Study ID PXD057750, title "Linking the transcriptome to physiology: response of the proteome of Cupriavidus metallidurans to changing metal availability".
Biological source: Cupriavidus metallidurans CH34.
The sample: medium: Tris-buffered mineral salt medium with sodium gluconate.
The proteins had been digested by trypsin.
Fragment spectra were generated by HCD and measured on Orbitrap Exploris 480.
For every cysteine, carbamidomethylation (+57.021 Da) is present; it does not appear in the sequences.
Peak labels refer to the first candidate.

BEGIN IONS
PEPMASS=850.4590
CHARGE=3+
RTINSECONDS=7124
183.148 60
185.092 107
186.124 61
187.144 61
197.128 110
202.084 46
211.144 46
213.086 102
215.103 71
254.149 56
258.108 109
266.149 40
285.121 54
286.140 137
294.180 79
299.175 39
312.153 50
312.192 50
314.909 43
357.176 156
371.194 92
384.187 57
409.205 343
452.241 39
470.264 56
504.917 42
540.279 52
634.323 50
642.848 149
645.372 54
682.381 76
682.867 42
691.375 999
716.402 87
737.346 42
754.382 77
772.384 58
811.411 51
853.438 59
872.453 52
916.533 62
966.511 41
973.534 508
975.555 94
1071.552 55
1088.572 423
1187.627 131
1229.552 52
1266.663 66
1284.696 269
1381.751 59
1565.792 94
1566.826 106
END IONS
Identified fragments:
645.372: y6
716.402: y7
916.533: y9
973.534: y10
1088.572: y11
1187.627: y12
1284.696: y13
642.848: y13^2
1381.751: y14
691.375: y14^2
215.103: b2
286.140: b3
357.176: b4
470.264: b5
772.384: b8
1071.552: y11-17
1266.663: y13-18
682.381: y14-18^2
682.867: y14-17^2
452.241: b5-18
754.382: b8-18
853.438: b9-18
966.511: b10-18
183.148: IP-28 internal
185.092: PS internal
197.128: PV internal
202.084: SN internal
211.144: IP internal
258.108: DAA internal
294.180: PPV internal
312.153: PVN(+0.98) internal
371.194: DAAL internal
409.205: PPVN(+0.98) internal
Proposed peptide: VDAALSNTVIPSPPVN(+0.98)GSLALNSGVR (firm)
Mods: deamidation on N16
Elemental formula: C110H185N31O38
Error: +2.2 ppm
Explained intensity: 80%
Protein match: DUF1439 domain-containing protein (Rmet_5923, Q1LAP4)
Protein positions: 87-112
Residues whose order the peaks leave open: V1-D2, S6-T8, V9-S12, S18-L19, L21-R26